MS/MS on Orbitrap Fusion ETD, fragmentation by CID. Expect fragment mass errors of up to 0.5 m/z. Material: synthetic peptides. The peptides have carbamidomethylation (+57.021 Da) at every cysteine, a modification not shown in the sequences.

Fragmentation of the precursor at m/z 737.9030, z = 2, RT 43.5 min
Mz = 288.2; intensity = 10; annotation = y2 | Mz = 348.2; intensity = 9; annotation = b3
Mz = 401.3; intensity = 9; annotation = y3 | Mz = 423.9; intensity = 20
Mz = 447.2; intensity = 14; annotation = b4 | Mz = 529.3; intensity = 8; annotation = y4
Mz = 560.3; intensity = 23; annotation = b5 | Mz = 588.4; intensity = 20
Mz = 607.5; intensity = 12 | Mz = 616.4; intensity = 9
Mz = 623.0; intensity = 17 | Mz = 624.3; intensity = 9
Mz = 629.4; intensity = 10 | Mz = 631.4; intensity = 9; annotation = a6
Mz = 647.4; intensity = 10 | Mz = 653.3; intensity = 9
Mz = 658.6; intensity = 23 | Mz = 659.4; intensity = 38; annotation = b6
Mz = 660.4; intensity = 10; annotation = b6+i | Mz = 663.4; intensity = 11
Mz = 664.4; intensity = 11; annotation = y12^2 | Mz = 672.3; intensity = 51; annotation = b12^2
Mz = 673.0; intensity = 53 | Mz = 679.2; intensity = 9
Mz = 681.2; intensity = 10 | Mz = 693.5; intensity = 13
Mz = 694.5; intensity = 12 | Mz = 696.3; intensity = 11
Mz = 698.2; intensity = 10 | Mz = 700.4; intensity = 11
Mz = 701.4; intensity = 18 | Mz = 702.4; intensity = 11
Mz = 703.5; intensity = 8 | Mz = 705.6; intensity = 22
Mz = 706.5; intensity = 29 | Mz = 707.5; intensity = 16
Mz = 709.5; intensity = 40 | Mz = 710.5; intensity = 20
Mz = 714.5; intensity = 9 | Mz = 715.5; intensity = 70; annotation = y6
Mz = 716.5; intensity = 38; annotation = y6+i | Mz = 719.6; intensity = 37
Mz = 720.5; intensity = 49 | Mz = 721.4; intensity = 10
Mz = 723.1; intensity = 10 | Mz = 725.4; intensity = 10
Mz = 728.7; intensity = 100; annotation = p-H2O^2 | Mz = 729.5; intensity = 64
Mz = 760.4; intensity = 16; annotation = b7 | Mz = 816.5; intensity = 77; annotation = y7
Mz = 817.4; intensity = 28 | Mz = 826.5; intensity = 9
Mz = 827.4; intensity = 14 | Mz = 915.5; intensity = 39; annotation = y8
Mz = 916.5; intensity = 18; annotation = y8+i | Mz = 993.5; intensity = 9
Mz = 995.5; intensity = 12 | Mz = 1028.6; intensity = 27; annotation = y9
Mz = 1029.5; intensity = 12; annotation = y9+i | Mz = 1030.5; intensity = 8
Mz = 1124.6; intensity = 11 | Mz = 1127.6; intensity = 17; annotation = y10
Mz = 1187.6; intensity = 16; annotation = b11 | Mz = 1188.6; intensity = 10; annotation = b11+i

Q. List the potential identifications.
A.
1. M[Oxidation]AEVLVTGEQLRL (prob. 0.99)